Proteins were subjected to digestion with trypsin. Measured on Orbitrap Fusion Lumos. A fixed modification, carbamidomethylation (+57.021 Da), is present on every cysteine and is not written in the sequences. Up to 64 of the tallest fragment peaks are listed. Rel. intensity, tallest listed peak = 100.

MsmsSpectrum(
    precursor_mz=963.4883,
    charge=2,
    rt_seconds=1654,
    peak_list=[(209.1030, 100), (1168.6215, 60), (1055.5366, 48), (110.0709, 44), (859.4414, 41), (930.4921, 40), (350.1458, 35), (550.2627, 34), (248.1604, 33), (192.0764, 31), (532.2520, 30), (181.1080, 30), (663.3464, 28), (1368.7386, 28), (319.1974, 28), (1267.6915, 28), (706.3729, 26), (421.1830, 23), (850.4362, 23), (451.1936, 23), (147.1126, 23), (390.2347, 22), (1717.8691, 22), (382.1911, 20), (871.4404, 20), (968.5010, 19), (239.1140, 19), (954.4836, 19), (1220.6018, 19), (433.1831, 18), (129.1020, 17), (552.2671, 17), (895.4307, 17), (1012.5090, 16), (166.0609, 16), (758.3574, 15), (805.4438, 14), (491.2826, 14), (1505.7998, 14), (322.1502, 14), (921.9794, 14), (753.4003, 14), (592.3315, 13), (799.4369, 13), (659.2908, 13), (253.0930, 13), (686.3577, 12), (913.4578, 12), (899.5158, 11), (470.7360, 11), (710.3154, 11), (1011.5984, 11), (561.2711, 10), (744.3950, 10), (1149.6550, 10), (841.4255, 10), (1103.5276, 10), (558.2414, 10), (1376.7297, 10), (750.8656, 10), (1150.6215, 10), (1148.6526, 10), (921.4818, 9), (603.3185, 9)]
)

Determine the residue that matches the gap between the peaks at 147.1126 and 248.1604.
For a gap of 101.0478, the match is threonine (T), with residue mass 101.0477.

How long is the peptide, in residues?
18 residues long.

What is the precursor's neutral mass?
1924.962 Da, where the mass equals 2 times (m/z − 1.00728).

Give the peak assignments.
209.1030 → b2
1168.6215 → y11
1055.5366 → y10
110.0709 → H immonium
859.4414 → y16++
350.1458 → internal HPD
550.2627 → internal PDHTV
248.1604 → y2
181.1080 → a2
663.3464 → internal PDHTVI
1368.7386 → y13
319.1974 → y3
1267.6915 → y12
706.3729 → y7
421.1830 → b4
850.4362 → y16-H2O++
451.1936 → internal PDHT
147.1126 → y1
390.2347 → y4
1717.8691 → y16
871.4404 → b8
968.5010 → y9
239.1140 → internal HT
954.4836 → parent-H2O++
1220.6018 → b11
129.1020 → y1-H2O
552.2671 → b10-H2O++
758.3574 → b7
805.4438 → y8
491.2826 → y5
1505.7998 → y14
753.4003 → y14++
592.3315 → y6
659.2908 → b6
253.0930 → internal DH
470.7360 → b9-H2O++
561.2711 → b10++
744.3950 → y14-H2O++
1103.5276 → b10-H2O
558.2414 → b5

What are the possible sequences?
AHPDHTVISYVNTTAATK
Assignment confidence: 99%

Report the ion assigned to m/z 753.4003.
m/z 753.4003 is labelled y14++, which refers to the last 14 residues (HTVISYVNTTAATK), charge 2+.

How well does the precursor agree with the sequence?
The calculated m/z is 963.4894, so the error is -1.2 ppm.